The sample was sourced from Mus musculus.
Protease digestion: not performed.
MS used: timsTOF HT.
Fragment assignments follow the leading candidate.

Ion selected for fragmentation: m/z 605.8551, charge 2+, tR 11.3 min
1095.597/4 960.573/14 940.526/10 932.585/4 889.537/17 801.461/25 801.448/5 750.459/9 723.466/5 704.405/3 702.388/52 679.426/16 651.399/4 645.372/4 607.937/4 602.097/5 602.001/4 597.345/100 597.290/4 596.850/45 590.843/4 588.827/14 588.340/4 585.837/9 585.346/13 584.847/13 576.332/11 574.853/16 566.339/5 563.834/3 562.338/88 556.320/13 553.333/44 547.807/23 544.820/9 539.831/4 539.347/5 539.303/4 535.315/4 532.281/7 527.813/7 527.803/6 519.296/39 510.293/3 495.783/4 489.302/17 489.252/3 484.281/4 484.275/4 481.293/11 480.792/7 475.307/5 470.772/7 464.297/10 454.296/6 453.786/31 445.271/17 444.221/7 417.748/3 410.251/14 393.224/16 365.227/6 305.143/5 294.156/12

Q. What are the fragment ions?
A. y3+ at 305.14; y5+ at 532.28; y6+ at 645.37; y7+ at 702.39; y8+ at 801.46; y10++ at 527.81; y11++ at 556.32; b4+ at 410.25; b6+ at 566.34; b7+ at 679.43; b8+ at 750.46; b9++ at 453.79; b10++ at 489.30; b11++ at 553.33; y4-NH3+ at 444.22; y9-NH3+ at 940.53; y9-NH3++ at 470.77; y10-NH3++ at 519.30; y11-NH3++ at 547.81; b4-NH3+ at 393.22; b9-NH3+ at 889.54; b9-NH3++ at 445.27; b10-NH3+ at 960.57; b10-NH3++ at 480.79; b11-NH3++ at 544.82; parent-H2O++ at 596.85; parent-NH3++ at 597.35

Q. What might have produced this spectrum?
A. VGPRVGLARAQS 99%

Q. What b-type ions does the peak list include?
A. b4, b6, b7, b8, b9, b10 and b11.

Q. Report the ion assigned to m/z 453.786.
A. For m/z 453.786, the assignment is b9++: the first 9 residues (VGPRVGLAR), charge 2+.

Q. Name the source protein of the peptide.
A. Napsin-A (Napsa, O09043), residues 387 to 398.

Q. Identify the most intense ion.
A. m/z 597.345 is labelled parent-NH3++, which refers to the whole peptide after loss of ammonia.